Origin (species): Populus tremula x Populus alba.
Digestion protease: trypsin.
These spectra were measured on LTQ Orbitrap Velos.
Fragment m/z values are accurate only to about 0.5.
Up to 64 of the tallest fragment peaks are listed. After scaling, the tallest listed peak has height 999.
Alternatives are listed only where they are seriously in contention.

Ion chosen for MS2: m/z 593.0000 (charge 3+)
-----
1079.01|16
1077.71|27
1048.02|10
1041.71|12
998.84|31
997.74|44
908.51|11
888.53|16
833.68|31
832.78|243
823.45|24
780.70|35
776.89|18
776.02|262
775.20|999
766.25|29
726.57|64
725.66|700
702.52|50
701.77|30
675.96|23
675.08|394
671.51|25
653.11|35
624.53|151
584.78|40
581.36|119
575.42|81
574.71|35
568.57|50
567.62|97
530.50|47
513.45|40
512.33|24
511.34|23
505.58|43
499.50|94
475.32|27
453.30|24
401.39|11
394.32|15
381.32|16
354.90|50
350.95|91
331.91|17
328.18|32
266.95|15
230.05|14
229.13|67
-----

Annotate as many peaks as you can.
350.95: y6^2, 997.74: y9, 499.50: y9^2, 567.62: y10^2, 624.53: y11^2, 675.08: y12^2, 725.66: y13^2, 775.20: y14^2, 832.78: y15^2, 229.13: b2, 328.18: b3, 530.50: b5, 780.70: b7, 1077.71: b10, 766.25: y14-18^2, 512.33: b5-18, 998.84: y9 iso1

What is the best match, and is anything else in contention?
LDVTTLHPLSPEVISR
How sure: near certain

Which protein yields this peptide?
protein-synthesizing GTPase (POPTR_001G129100, B9GLM1, Populus trichocarpa), residues 14 to 29; number of other genes with the same peptide: 1.